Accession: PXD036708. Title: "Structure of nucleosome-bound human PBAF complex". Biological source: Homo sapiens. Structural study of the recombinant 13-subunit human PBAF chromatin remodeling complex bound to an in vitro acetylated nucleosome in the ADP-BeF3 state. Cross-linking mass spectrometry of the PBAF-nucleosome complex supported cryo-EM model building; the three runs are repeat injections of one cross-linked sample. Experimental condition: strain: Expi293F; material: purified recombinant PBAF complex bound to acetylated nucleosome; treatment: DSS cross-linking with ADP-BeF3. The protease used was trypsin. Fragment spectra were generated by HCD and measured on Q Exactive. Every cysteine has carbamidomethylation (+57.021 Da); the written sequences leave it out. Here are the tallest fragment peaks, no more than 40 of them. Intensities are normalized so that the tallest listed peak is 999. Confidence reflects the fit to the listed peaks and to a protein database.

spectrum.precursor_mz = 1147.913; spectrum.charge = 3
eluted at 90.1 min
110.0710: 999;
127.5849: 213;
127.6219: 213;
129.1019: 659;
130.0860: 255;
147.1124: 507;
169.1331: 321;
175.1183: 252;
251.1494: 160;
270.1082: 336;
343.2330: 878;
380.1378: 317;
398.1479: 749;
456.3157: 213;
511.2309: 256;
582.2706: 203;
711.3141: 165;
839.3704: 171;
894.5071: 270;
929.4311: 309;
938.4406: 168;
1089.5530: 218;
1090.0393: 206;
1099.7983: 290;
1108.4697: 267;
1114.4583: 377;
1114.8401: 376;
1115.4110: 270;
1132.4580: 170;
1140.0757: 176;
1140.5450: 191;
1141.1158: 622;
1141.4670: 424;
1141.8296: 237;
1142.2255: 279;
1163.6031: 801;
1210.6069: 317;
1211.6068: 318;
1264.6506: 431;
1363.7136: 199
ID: EMHLAEQVTN(deam)NLKELAQQVTPGDIVSTYGVR (prob. 35%) / EMHLAEQVTNN(deam)LKELAQQVTPGDIVSTYGVR (prob. 35%) / EMHLAEQVTNNLKELAQ(deam)QVTPGDIVSTYGVR (prob. 5%) / EMHLAEQVTNNLKELAQQ(deam)VTPGDIVSTYGVR (prob. 5%)
Observed mass: 3440.717 Da
Assigned peaks for the leading candidate: {"imm(H)": 110.0710, "y1": 175.1183, "internal HL": 251.1494, "internal PGD": 270.1082, "b3-H2O": 380.1378, "b3": 398.1479, "b4": 511.2309, "b5": 582.2706, "b6": 711.3141, "b7": 839.3704, "y8": 894.5071, "b8": 938.4406, "b19++": 1089.5530, "b20++": 1140.0757, "parent-NH3+++": 1142.2255, "y11": 1163.6031, "y12": 1264.6506, "y13": 1363.7136}